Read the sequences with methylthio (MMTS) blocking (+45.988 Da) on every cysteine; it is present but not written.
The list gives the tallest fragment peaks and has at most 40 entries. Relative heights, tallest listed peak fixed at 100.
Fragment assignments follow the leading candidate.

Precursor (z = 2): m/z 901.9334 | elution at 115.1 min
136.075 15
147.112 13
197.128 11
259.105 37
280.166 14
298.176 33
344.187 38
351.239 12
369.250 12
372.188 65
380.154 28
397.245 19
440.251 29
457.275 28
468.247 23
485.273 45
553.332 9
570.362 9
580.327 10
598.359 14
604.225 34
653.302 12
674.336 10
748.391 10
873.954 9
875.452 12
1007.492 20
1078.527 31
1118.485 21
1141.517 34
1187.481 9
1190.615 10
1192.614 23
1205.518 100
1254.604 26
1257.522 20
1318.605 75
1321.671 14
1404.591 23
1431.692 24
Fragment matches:
147.112 y(1)
653.302 y(5)
1118.485 y(9)
1205.518 y(10)
1318.605 y(11)
1431.692 y(12)
259.105 b(3)
372.188 b(4)
485.273 b(5)
598.359 b(6)
1141.517 y(10)-CH4SO
1254.604 y(11)-CH4SO
468.247 b(5)-NH3
457.275 a(5)
570.362 a(6)
136.075 imm(Y)
Peptide call: GSNLLISTNSYMM[Oxidation]DLK
Probability: 55%
Other contenders: GSNLLISTNSYM[Oxidation]MDLK [35%]
The fragments leave the site open.
Organism: Heligmosomoides polygyrus | Observed mass: 1801.852 Da

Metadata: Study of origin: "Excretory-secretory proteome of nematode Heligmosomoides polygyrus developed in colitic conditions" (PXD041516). The origin of the sample is Heligmosomoides polygyrus bakeri. The study compares the excretory-secretory proteins of Heligmosomoides polygyrus bakeri fourth-stage larvae, males and females, that developed in mice with dextran sulphate sodium-induced colitis or in untreated control mice. Larvae were collected six days after infection, cultured by sex, and their secreted proteins identified by LC-MS/MS. The sample: material: excretory-secretory products; time: L4 stage (6 days post infection). The digest was prepared with trypsin. The mass spectrometer used for acquisition was LTQ Orbitrap Elite.